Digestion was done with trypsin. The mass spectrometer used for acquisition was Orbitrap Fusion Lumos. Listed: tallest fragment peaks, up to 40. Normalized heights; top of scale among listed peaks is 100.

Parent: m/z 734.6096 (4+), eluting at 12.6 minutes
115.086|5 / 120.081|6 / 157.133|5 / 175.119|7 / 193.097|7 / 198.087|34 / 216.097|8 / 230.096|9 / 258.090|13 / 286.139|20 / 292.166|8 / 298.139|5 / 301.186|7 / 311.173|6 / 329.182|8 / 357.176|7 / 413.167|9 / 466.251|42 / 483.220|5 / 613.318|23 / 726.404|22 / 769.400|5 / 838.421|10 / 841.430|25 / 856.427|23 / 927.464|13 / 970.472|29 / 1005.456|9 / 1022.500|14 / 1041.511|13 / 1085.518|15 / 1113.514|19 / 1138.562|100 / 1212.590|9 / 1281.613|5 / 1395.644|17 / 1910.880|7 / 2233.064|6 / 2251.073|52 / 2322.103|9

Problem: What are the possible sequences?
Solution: GSALGDLAPSRPPSFSPC(cam)PAEDLFPGHR (99%)

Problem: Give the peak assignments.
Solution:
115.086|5 [?] / 120.081|6 [Imm-F] / 157.133|5 [?] / 175.119|7 [y1] / 193.097|7 [?] / 198.087|34 [b3-H2O] / 216.097|8 [b3] / 230.096|9 [int(PC(cam)-CO)] / 258.090|13 [int(PC(cam))] / 286.139|20 [int(LGD)] / 292.166|8 [?] / 298.139|5 [int(PAE)] / 301.186|7 [a4] / 311.173|6 [b4-H2O] / 329.182|8 [b4] / 357.176|7 [int(ALGD)] / 413.167|9 [int(PAED)] / 466.251|42 [y4] / 483.220|5 [b6-H2O] / 613.318|23 [y5] / 726.404|22 [y6] / 769.400|5 [?] / 838.421|10 [?] / 841.430|25 [y7] / 856.427|23 [?] / 927.464|13 [?] / 970.472|29 [y8] / 1005.456|9 [?] / 1022.500|14 [?] / 1041.511|13 [y9] / 1085.518|15 [?] / 1113.514|19 [?] / 1138.562|100 [y10] / 1212.590|9 [?] / 1281.613|5 [?] / 1395.644|17 [y12] / 1910.880|7 [y17] / 2233.064|6 [y20-H2O] / 2251.073|52 [y20] / 2322.103|9 [y21]

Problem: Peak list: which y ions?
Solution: y1, y4, y5, y6, y7, y8, y9, y10, y12, y17, y20 and y21.

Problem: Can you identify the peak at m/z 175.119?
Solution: Peak m/z 175.119 -> y1: the last residue (R), charge 1+.

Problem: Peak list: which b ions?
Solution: b3 and b4.

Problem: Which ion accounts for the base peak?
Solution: m/z 1138.562 is labelled y10, which refers to the last 10 residues (PAEDLFPGHR), charge 1+.